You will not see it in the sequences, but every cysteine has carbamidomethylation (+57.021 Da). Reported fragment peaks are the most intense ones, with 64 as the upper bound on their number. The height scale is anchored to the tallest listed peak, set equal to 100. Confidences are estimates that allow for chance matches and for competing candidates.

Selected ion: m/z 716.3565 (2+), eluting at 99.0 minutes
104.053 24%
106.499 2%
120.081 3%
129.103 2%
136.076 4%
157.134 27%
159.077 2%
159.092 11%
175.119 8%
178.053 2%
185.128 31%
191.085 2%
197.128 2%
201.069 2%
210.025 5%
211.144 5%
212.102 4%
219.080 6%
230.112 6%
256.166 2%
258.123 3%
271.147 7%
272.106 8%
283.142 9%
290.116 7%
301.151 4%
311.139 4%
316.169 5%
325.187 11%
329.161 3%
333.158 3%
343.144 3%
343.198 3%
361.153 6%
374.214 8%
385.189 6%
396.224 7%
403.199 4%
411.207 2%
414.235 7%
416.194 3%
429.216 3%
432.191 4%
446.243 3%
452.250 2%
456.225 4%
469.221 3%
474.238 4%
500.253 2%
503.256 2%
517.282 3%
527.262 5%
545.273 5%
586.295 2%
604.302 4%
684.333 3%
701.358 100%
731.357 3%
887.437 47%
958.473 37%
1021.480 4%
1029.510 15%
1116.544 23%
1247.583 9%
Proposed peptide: ALMSAAWPTEQAR
Estimated confidence: near certain, 99%
Theoretical neutral mass: 1430.6976 Da | Intensity explained: 81% | Cleavages seen: 10 of 12 | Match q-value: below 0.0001 | Protein: Uncharacterized protein (LtaPh_3510900, A0A640KU04) | Position in protein: 601-613 | Taxon: Leishmania tarentolae
Peaks accounted for:
ion	m/z
y1	175.119
y3	374.214
y4	503.256
y5	604.302
y6	701.358
y7	887.437
y8	958.473
y9	1029.510
y10	1116.544
y11	1247.583
b2	185.128
b3	316.169
b4	403.199
b5	474.238
b6	545.273
b7	731.357
y5-18	586.295
y6-17	684.333
b4-18	385.189
b5-18	456.225
b6-18	527.262
a2	157.134
a5	446.243
a6	517.282
int SA	159.077
int MS-28	191.085
int MS-18	201.069
int SAA-18	212.102
int MS	219.080
int SAA	230.112
int AW	258.123
int MSA-18	272.106
int MSA	290.116
int AAW	329.161
int MSAA	361.153
int SAAW	416.194
M immonium	104.053
W immonium	159.092

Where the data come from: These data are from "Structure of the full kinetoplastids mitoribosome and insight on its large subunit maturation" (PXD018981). Species listed for the study: Leishmania tarentolae and Trypanosoma cruzi cruzi. Proteins were subjected to digestion with trypsin. Acquisition details: instrument Q Exactive, fragmentation HCD.